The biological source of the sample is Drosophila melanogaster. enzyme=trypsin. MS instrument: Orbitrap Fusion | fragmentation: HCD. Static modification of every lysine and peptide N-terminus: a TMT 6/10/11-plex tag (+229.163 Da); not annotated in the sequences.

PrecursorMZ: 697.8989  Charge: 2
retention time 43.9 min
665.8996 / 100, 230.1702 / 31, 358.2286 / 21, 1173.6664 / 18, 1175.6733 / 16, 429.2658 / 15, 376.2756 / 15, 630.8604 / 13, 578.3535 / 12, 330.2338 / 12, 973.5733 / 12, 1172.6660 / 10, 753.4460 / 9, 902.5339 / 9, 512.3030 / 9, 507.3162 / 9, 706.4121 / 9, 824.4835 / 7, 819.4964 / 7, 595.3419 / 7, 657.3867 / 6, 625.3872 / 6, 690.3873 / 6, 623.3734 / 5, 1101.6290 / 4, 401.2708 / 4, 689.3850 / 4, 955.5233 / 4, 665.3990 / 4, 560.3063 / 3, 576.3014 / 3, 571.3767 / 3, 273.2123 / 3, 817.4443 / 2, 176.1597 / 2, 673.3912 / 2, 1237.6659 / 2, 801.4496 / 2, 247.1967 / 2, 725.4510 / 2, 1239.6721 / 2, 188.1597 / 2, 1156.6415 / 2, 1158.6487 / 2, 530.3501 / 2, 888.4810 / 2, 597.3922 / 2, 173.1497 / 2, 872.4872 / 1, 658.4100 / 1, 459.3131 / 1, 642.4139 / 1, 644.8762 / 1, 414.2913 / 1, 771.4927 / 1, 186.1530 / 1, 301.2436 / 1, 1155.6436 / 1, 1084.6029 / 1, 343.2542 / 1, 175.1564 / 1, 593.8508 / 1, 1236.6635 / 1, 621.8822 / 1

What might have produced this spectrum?
QAM(+15.99)LQAMK [99%]

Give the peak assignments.
230.1702 (intact tag), 330.2338 (a1), 358.2286 (b1), 376.2756 (y1), 401.2708 (a2), 429.2658 (b2), 507.3162 (y2), 512.3030 (b3-CH4SO), 576.3014 (b3), 578.3535 (y3), 625.3872 (b4-CH4SO), 665.8996 (precursor-CH4SO++), 689.3850 (b4), 706.4121 (y4), 753.4460 (b5-CH4SO), 817.4443 (b5), 819.4964 (y5), 824.4835 (b6-CH4SO), 888.4810 (b6), 902.5339 (y6-CH4SO), 955.5233 (b7-CH4SO), 973.5733 (y7-CH4SO)

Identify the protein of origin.
Troponin T, skeletal muscle (up, P19351), residues 130 to 137; it is shared, with other genes numbering 1.